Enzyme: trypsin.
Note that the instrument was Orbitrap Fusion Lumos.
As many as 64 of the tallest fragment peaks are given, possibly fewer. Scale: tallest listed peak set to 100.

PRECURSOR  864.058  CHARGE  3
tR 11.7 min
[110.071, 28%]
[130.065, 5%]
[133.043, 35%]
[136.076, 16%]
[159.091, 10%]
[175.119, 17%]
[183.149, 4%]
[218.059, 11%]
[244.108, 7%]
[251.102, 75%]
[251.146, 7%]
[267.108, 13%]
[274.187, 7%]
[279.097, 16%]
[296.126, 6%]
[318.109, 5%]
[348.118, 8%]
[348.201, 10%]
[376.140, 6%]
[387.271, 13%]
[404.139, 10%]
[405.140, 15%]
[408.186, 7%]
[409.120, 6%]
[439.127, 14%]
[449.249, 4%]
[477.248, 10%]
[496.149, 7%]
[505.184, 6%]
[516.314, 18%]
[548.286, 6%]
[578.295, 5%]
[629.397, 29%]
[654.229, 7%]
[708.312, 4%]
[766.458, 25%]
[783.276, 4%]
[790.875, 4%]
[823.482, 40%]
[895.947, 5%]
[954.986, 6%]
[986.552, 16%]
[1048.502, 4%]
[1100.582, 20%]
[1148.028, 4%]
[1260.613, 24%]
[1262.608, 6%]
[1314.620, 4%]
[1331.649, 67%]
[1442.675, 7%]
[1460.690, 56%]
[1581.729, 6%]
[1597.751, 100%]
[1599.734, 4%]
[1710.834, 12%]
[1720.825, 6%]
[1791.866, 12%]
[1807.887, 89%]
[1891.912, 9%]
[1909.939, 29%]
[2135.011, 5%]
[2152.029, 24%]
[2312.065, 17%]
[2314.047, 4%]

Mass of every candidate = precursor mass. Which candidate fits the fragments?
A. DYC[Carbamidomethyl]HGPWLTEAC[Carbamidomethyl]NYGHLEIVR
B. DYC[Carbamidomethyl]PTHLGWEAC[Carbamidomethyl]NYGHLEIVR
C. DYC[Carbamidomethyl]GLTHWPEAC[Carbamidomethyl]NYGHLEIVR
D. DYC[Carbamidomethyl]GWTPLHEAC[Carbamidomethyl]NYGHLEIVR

The answer is DYC[Carbamidomethyl]GWTPLHEAC[Carbamidomethyl]NYGHLEIVR, option D.

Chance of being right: 99%
Fragment ions:
110.071,H immonium
133.043,C(cam) immonium
136.076,Y immonium
159.091,W immonium
175.119,y1
218.059,C[Carbamidomethyl]G internal
244.108,GW internal
251.102,a2
267.108,HE internal
274.187,y2
279.097,b2
348.201,PLH internal
387.271,y3
404.139,C[Carbamidomethyl]GW internal
439.127,b3
449.249,TPLH internal
477.248,PLHE internal
496.149,b4
505.184,C[Carbamidomethyl]GWT internal
516.314,y4
548.286,PLHEA internal
629.397,y5
708.312,PLHEAC[Carbamidomethyl] internal
766.458,y6
783.276,b6
823.482,y7
1100.582,y9
1148.028,y19-17^2
1260.613,y10
1314.620,y11-17
1331.649,y11
1442.675,y12-18
1460.690,y12
1597.751,y13
1710.834,y14
1807.887,y15
1891.912,y16-17
2135.011,y18-17
2152.029,y18
2312.065,y19